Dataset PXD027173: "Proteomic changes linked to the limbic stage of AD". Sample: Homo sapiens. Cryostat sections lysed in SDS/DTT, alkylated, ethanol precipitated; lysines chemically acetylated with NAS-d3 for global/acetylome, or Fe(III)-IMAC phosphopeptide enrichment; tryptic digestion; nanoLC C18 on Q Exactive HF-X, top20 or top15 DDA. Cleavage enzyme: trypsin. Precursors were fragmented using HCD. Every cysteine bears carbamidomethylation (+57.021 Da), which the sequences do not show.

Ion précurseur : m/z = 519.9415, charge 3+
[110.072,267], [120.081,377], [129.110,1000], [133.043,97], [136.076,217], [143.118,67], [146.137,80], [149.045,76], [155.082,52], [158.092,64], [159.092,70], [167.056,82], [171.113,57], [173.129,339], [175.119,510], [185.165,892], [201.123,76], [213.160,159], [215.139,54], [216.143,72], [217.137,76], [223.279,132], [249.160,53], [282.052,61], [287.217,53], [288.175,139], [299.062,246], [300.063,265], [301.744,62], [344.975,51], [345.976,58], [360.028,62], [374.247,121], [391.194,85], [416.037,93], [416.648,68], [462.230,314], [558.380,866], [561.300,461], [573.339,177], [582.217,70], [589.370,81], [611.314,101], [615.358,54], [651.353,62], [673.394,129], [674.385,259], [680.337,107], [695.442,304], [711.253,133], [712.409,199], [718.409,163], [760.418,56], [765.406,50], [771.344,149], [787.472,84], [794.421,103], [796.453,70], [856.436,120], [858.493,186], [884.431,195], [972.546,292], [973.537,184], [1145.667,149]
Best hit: LRDPECLLVATDR, probability 0.99
Chemical formula: C65H112N20O22S
Matched intensity: 21%
Bonds covered: 7 of 12
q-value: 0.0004
From protein: Chronophin (PDXP, Q96GD0)
Residues: 166-178
Peak assignments: 175.119 y1, 561.300 y5, 462.230 y4, 674.385 y6, 884.431 b7, 771.344 b6, 856.436 a7, 611.314 b5, 133.043 Imm-C(cam), 391.194 y3, 787.472 y7, 158.092 y1-NH3